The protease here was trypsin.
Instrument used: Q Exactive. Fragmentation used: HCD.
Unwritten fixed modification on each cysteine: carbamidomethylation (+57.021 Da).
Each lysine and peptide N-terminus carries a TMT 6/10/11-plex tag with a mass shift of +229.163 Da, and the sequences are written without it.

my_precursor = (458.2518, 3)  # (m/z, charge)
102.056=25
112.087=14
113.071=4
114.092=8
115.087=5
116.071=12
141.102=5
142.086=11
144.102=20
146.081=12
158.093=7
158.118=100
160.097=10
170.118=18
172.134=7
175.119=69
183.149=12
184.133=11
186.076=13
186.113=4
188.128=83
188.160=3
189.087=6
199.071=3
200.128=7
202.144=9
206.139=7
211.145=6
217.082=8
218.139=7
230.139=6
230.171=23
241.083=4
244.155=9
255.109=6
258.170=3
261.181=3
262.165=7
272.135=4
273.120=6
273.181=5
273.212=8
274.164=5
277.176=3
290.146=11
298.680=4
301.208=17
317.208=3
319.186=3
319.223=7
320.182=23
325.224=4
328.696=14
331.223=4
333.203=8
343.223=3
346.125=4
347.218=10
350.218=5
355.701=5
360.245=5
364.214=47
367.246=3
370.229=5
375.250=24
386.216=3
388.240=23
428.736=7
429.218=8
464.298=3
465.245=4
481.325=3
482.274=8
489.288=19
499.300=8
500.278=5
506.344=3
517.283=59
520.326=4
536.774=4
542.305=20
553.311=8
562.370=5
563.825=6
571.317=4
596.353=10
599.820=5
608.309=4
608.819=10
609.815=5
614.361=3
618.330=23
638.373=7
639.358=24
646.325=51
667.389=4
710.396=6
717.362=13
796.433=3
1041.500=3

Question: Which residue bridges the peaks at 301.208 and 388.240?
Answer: It works out to 87.032, which fits serine (S) (residue mass 87.032).

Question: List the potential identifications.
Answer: ASEEAPLRDR
Chance of being right: 99%

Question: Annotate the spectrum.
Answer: 102.056 is immonium E, 112.087 is immonium R-NH3, 158.093 is y1-NH3, 175.119 is y1, 230.171 is cleaved tag, 272.135 is y2-H2O, 273.120 is y2-NH3, 273.212 is a1, 290.146 is y2, 301.208 is b1, 320.182 is y5-NH3++, 328.696 is y5++, 346.125 is int. SEE, 355.701 is y6-NH3++, 360.245 is a2, 364.214 is y6++, 367.246 is int. PLR, 370.229 is b2-H2O, 388.240 is b2, 428.736 is y7++, 429.218 is y3-NH3, 482.274 is int. PLRD, 489.288 is a3, 517.283 is b3, 536.774 is y9++, 542.305 is b8++, 599.820 is b9++, 618.330 is a4, 638.373 is y5-H2O, 639.358 is y5-NH3, 646.325 is b4, 710.396 is y6-NH3, 717.362 is b5